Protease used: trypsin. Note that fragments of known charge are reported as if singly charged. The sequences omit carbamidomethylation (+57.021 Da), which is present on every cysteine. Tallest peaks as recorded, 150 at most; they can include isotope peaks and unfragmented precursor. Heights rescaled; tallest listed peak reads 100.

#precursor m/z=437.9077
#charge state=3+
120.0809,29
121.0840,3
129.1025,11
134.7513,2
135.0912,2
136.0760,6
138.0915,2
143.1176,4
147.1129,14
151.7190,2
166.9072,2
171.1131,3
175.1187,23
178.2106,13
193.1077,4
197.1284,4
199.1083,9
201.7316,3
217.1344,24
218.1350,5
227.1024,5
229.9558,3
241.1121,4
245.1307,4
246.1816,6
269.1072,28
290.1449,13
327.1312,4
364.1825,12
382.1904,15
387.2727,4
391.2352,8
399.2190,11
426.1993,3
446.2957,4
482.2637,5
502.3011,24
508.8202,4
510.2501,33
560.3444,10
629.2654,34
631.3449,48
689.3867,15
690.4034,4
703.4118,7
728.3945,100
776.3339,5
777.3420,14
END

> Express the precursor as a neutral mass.
First m/z − 1.00728, then × 3: 1310.701 Da.

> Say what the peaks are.
147.1129: y1 +K; 246.1816: y2 +V; 446.2957: y4 +TV; 560.3444: y5 +N; 689.3867: y6 +E; 269.1072: b2 +HM; 382.1904: b3 +L; 510.2501: b4 +Q; 129.1025: y1-H2O; 364.1825: b3-H2O; 241.1121: a2

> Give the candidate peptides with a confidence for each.
HMLQIENTVVK (high)

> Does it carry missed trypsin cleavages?
None were missed.

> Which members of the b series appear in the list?
b2, b3 and b4.